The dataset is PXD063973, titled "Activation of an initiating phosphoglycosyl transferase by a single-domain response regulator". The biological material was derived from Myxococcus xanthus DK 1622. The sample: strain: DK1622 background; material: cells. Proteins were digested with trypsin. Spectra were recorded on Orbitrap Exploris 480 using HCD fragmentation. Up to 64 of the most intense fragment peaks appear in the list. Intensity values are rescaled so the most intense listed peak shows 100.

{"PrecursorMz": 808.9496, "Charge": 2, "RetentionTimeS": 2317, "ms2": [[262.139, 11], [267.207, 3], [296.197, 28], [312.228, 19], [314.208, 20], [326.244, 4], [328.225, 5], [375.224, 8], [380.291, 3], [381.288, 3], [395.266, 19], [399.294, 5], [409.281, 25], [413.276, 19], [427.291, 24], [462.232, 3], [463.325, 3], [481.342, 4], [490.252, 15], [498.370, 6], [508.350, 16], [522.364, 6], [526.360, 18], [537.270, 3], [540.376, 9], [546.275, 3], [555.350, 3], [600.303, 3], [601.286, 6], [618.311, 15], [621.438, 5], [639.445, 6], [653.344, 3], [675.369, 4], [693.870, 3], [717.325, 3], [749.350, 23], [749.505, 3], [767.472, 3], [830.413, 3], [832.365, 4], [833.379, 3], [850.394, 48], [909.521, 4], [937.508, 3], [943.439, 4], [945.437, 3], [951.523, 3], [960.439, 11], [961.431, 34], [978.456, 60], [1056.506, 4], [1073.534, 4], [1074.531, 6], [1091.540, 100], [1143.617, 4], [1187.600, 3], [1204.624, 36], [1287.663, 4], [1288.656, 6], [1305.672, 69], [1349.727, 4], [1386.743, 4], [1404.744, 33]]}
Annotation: y2 at 262.139, y3 at 375.224, y4 at 490.252, y5 at 618.311, y6 at 749.350, y7 at 850.394, y8 at 978.456, y9 at 1091.540, y9^2+ at 546.275, y10 at 1204.624, y11 at 1305.672, y11^2+ at 653.344, y12 at 1404.744, b3 at 312.228, b4 at 413.276, b5 at 526.360, b6 at 639.445, y5-H2O at 600.303, y5-NH3 at 601.286, y7-NH3 at 833.379, y8-H2O at 960.439, y8-NH3 at 961.431, y9-H2O at 1073.534, y9-H2O^2+ at 537.270, y10-NH3 at 1187.600, y11-H2O at 1287.663, y11-NH3 at 1288.656, y12-H2O at 1386.743, y12-H2O^2+ at 693.870, b4-H2O at 395.266, b5-H2O at 508.350, b6-H2O at 621.438, int. LVT-H2O at 296.197, int. LVT at 314.208, int. TLL at 328.225, int. LVTL at 427.291, y9-H2O 13C at 1074.531
Possible identities:
#1 VLVTLLQTMQDLDK (99%)
Modified residues: none
Precursor mass error: -0.5 ppm
Bond coverage: 11 of 13
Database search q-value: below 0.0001
Species: Myxococcus xanthus